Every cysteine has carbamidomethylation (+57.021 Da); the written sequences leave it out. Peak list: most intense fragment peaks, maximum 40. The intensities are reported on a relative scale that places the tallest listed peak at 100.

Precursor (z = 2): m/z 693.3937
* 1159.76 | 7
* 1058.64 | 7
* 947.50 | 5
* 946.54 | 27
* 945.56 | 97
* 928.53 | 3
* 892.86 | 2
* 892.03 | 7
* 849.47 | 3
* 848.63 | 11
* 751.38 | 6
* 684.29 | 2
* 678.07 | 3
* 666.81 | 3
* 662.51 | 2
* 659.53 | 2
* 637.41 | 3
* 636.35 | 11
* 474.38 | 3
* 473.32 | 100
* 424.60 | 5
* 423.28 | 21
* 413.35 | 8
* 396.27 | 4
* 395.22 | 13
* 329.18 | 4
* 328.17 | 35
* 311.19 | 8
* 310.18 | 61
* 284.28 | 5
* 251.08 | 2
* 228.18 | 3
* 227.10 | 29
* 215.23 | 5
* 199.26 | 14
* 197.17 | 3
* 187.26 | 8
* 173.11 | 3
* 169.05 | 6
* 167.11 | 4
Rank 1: ILTIPPDLGYGAR
Conf.: 99%
Mass error: +1.0 ppm
Explained intensity: 81%
Bonds covered: 6 of 12
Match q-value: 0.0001
From protein: Peptidyl-prolyl cis-trans isomerase (Mchl_5109, B7KU82)
Protein positions: 106-118
Protein's organism: Methylorubrum extorquens
Neutral mass: 1384.773 Da
Order not shown by the fragments: L8-R13
Assigned peaks:
473.32 → y9^2+
945.56 → y9
310.18 → b3-18
328.17 → b3
227.10 → b2
946.54 → y9 13C
423.28 → b4-18
199.26 → a2
636.35 → y6
848.63 → y8
413.35 → a4
1058.64 → y10
1159.76 → y11
751.38 → y7
637.41 → y6 13C
928.53 → y9-17
849.47 → y8 13C

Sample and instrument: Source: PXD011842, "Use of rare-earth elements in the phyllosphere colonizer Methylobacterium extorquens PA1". Taxonomy: Methylorubrum extorquens PA1. Peptides were generated by digestion with trypsin. Data were collected with HCD fragmentation on Orbitrap Fusion. Expect fragment mass errors of up to 0.5 m/z.